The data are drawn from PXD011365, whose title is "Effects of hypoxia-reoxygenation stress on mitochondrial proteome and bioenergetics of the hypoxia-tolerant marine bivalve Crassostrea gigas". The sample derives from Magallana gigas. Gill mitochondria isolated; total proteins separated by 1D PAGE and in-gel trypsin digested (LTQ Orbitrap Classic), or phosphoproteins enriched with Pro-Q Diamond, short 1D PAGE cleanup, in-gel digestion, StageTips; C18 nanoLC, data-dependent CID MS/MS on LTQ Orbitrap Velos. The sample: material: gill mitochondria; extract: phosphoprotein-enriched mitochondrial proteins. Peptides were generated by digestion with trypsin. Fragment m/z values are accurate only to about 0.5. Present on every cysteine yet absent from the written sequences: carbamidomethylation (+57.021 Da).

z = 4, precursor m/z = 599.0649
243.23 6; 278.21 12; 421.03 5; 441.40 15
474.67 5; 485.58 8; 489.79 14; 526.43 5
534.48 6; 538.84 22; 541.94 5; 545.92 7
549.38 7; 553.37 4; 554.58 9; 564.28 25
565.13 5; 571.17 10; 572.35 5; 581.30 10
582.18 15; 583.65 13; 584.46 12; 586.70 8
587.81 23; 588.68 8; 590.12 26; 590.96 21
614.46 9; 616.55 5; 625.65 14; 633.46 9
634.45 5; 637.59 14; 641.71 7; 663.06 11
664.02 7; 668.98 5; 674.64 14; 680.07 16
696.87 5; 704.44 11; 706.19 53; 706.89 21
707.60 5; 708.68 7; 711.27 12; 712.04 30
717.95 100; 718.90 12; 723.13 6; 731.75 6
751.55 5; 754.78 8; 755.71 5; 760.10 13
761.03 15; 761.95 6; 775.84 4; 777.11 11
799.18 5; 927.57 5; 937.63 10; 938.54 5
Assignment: LELQGKEEGKDVPEHAILEMK (secure, 99%)
PTMs: none
Monoisotopic mass: 2392.2308 Da
Error: -0.1 ppm
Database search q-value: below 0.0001
Fragment assignments:
243.23 6 [b2]; 278.21 12 [y2]; 421.03 5 [none]; 441.40 15 [none]
474.67 5 [none]; 485.58 8 [none]; 489.79 14 [y13^3+]; 526.43 5 [none]
534.48 6 [none]; 538.84 22 [none]; 541.94 5 [none]; 545.92 7 [none]
549.38 7 [none]; 553.37 4 [none]; 554.58 9 [none]; 564.28 25 [b15^3+]
565.13 5 [none]; 571.17 10 [none]; 572.35 5 [none]; 581.30 10 [none]
582.18 15 [none]; 583.65 13 [none]; 584.46 12 [none]; 586.70 8 [none]
587.81 23 [b16^3+]; 588.68 8 [none]; 590.12 26 [none]; 590.96 21 [none]
614.46 9 [b11^2+]; 616.55 5 [none]; 625.65 14 [b17^3+]; 633.46 9 [y5]
634.45 5 [y5 isotope]; 637.59 14 [y17^3+]; 641.71 7 [none]; 663.06 11 [none]
664.02 7 [none]; 668.98 5 [none]; 674.64 14 [none]; 680.07 16 [none]
696.87 5 [none]; 704.44 11 [y6]; 706.19 53 [b19^3+]; 706.89 21 [none]
707.60 5 [none]; 708.68 7 [none]; 711.27 12 [none]; 712.04 30 [none]
717.95 100 [y19^3+]; 718.90 12 [none]; 723.13 6 [none]; 731.75 6 [none]
751.55 5 [none]; 754.78 8 [none]; 755.71 5 [none]; 760.10 13 [none]
761.03 15 [y20^3+]; 761.95 6 [none]; 775.84 4 [none]; 777.11 11 [b14^2+]
799.18 5 [none]; 927.57 5 [b8]; 937.63 10 [b17^2+]; 938.54 5 [none]